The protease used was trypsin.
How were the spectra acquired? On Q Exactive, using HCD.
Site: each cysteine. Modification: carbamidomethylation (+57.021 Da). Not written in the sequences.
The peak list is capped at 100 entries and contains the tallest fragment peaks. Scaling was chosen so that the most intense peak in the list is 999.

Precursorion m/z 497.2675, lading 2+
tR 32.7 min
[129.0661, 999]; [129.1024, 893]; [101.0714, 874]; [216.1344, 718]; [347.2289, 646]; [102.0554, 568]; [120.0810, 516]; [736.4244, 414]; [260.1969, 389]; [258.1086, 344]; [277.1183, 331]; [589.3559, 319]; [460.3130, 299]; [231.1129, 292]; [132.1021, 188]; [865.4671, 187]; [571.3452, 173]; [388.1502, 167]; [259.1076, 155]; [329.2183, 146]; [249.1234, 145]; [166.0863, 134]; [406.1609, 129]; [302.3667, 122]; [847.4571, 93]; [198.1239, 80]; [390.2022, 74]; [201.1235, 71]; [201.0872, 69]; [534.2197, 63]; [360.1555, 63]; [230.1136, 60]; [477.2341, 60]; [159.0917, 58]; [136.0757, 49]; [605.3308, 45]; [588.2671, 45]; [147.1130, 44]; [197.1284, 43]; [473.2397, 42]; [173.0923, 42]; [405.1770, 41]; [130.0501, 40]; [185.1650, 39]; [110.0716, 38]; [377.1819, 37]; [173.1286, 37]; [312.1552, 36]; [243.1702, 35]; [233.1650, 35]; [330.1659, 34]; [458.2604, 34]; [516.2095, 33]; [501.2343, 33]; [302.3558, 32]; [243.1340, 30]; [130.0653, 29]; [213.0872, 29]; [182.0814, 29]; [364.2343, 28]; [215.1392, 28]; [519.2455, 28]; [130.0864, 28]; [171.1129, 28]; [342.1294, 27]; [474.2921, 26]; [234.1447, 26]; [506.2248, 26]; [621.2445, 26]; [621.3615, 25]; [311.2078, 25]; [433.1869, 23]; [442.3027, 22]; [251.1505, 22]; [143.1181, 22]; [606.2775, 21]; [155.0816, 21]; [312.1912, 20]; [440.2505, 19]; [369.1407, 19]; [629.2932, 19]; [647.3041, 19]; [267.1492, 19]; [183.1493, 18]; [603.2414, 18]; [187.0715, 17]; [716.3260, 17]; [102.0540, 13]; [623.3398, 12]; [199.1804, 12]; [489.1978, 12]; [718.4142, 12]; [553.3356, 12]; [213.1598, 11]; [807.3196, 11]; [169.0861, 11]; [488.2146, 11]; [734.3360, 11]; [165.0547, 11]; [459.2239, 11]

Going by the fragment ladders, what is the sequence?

With m/z 497.2675 and charge 2+, the precursor has a neutral mass of 992.520 Da.

y ions in order from the C-terminus, measured from water plus a proton (19.018):
y1 132.1021: +113.0843 = L/I
y2 260.1969: +128.0948 = K
y3 347.2289: +87.0320 = S
y4 460.3130: +113.0841 = L/I
y5 589.3559: +129.0429 = E
y6 736.4244: +147.0685 = F
y7 865.4671: +129.0427 = E
Last y ion to whole peptide (MH+): 128.06 = tentatively Q, or A + G, order unknown

b ions read from the N-terminal end; the starting point is a proton (1.007):
b? 129.0661: +128.0588 = tentatively Q, or A + G, order unknown
b? 258.1086: +129.0425 = E
b? 405.1770: +147.0684 = F
b? 534.2197: +129.0427 = E
b? 647.3041: +113.0844 = L/I
b? 734.3360: +87.0319 = S
Beyond the last b ion, up to the whole peptide (MH+, less water): 241.18 = tentatively K + L/I, order unknown

Result: (128.0588 Da)EFELSKL, incomplete where a mass is shown. I and L are not distinguished.

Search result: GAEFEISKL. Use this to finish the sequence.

Gap 128.0588 -> GA (128.059)
Peptide mass: 992.518 Da (calculated).

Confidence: confident
Peak labels: 101.0714 a2, 102.0554 imm E, 120.0810 imm F, 129.0661 b2, 132.1021 y1, 173.0923 internal AE-CO, 173.1286 internal IS-CO, 198.1239 internal SK-H2O, 201.0872 internal AE, 201.1235 internal IS, 215.1392 internal EI-CO, 216.1344 internal SK, 230.1136 a3, 243.1340 internal EI, 243.1702 y2-NH3, 249.1234 internal EF-CO, 258.1086 b3, 259.1076 internal EF-H2O, 260.1969 y2, 277.1183 internal EF, 312.1552 internal EIS-H2O, 329.2183 y3-H2O, 330.1659 internal EIS, 347.2289 y3, 377.1819 a4, 388.1502 internal EFE-H2O, 390.2022 internal FEI, 405.1770 b4, 406.1609 internal EFE, 442.3027 y4-H2O, 458.2604 internal EISK, 460.3130 y4, 477.2341 internal FEIS, 506.2248 a5, 516.2095 b5-H2O, 519.2455 internal EFEI, 534.2197 b5, 571.3452 y5-H2O, 589.3559 y5, 629.2932 b6-H2O, 647.3041 b6, 716.3260 b7-H2O, 718.4142 y6-H2O, 734.3360 b7, 736.4244 y6, 847.4571 y7-H2O, 865.4671 y7